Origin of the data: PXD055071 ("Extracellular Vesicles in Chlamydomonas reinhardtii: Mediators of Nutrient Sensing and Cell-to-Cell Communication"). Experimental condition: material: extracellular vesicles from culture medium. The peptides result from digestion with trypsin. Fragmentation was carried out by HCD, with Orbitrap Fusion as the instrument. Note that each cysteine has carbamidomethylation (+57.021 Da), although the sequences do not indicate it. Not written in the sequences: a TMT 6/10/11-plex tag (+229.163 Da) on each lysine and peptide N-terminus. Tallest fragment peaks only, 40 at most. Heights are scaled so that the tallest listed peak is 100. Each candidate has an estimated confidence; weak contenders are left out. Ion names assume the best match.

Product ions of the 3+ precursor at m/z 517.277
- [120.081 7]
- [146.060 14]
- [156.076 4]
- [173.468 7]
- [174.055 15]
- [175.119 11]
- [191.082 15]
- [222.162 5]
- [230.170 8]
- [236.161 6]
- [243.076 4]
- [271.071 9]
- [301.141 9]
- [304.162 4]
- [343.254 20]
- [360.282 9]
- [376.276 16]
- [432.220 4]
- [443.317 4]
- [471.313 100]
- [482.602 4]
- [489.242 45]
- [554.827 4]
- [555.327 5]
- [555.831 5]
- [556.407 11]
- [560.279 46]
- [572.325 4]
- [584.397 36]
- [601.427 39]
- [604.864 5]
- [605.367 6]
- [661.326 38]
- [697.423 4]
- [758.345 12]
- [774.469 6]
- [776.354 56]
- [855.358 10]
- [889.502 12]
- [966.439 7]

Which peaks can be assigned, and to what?
y1 +R: 175.12
y2 +E: 304.16
y3 +Q: 432.22
y4 +G: 489.24
y5 +A: 560.28
y6 +T: 661.33
y7 +D: 776.35
b1 +L: 343.25
b2 +Q: 471.31
b3 +I: 584.40
b4 +W[Trp->Kynurenin]: 774.47
b5 +D: 889.50
y7-H2O: 758.35
a2: 443.32
a3: 556.41
tag ion: 230.17

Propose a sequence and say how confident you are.
LQIW[Trp->Kynurenin]DTAGQER (0.90)

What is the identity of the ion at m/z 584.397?
Ion b3 is the peak at m/z 584.397: the first 3 residues (LQI), charge 1+.

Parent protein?
GTP-binding protein YPTC1 (YPTC1, Q39571), residues 59 to 69; number of other genes with the same peptide: 2.

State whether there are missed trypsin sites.
Missed cleavages: none.